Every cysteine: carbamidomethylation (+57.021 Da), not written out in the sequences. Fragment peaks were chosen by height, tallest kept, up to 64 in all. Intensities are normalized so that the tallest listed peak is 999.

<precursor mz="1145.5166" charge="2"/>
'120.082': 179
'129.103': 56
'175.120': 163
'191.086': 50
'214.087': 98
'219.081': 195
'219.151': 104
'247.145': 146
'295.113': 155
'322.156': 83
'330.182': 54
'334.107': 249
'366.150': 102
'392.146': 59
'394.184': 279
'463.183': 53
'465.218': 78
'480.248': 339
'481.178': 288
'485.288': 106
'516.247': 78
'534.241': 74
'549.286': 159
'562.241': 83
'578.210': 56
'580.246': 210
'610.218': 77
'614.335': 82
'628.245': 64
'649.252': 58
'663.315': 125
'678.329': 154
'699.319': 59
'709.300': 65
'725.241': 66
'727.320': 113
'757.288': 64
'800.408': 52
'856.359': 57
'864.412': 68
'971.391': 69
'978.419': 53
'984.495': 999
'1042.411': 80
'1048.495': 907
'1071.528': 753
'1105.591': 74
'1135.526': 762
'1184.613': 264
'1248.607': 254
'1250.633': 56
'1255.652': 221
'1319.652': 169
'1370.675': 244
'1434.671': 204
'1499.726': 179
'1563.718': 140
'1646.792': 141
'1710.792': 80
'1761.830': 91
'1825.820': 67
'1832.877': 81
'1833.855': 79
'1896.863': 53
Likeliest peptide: VFM(ox)ADFEDALSPSWENLM(ox)R [0.99]
Mods: oxidation on M3 and oxidation on M18
Elemental formula: C101H148N24O33S2
Error: +4.6 ppm
Share of listed intensity explained: 87%
Bond coverage: 15 of 18
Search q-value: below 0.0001
Protein match: Malate synthase (MLS, Q9LZC3)
Position in protein: 123-141
Organism: Arabidopsis thaliana
Measured neutral mass: 2289.019 Da
Labelled peaks:
'120.082': 179 <imm F>
'129.103': 56 <?>
'175.120': 163 <y1>
'191.086': 50 <internal M(ox)A-CO>
'214.087': 98 <?>
'219.081': 195 <internal M(ox)A>
'219.151': 104 <a2>
'247.145': 146 <b2>
'295.113': 155 <internal FM(ox)>
'322.156': 83 <y2>
'330.182': 54 <b3-CH4SO>
'334.107': 249 <internal M(ox)AD>
'366.150': 102 <internal FM(ox)A>
'392.146': 59 <internal DFE>
'394.184': 279 <b3>
'463.183': 53 <internal ADFE>
'465.218': 78 <b4>
'480.248': 339 <?>
'481.178': 288 <internal FM(ox)AD>
'485.288': 106 <y4-CH4SO>
'516.247': 78 <b5-CH4SO>
'534.241': 74 <?>
'549.286': 159 <y4>
'562.241': 83 <b5-H2O>
'578.210': 56 <?>
'580.246': 210 <b5>
'610.218': 77 <?>
'614.335': 82 <?>
'628.245': 64 <?>
'649.252': 58 <?>
'663.315': 125 <b6-CH4SO>
'678.329': 154 <y5>
'699.319': 59 <a6>
'709.300': 65 <b6-H2O>
'725.241': 66 <?>
'727.320': 113 <b6>
'757.288': 64 <?>
'800.408': 52 <y6-CH4SO>
'856.359': 57 <b7>
'864.412': 68 <y6>
'971.391': 69 <b8>
'978.419': 53 <?>
'984.495': 999 <y8-CH4SO>
'1042.411': 80 <b9>
'1048.495': 907 <y8>
'1071.528': 753 <y9-CH4SO>
'1105.591': 74 <?>
'1135.526': 762 <y9>
'1184.613': 264 <y10-CH4SO>
'1248.607': 254 <y10>
'1250.633': 56 <?>
'1255.652': 221 <y11-CH4SO>
'1319.652': 169 <y11>
'1370.675': 244 <y12-CH4SO>
'1434.671': 204 <y12>
'1499.726': 179 <y13-CH4SO>
'1563.718': 140 <y13>
'1646.792': 141 <y14-CH4SO>
'1710.792': 80 <y14>
'1761.830': 91 <y15-CH4SO>
'1825.820': 67 <y15>
'1832.877': 81 <?>
'1833.855': 79 <?>
'1896.863': 53 <y16>

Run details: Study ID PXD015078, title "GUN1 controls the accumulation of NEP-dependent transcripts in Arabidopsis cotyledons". The sample under study is from Arabidopsis thaliana. The sample: strain: Col-0; genotype: wild type; material: seedlings (cotyledons); treatment: lincomycin; time: 6 days after sowing; extract: soluble protein fraction. Digestion: trypsin. Instrument used: Q Exactive.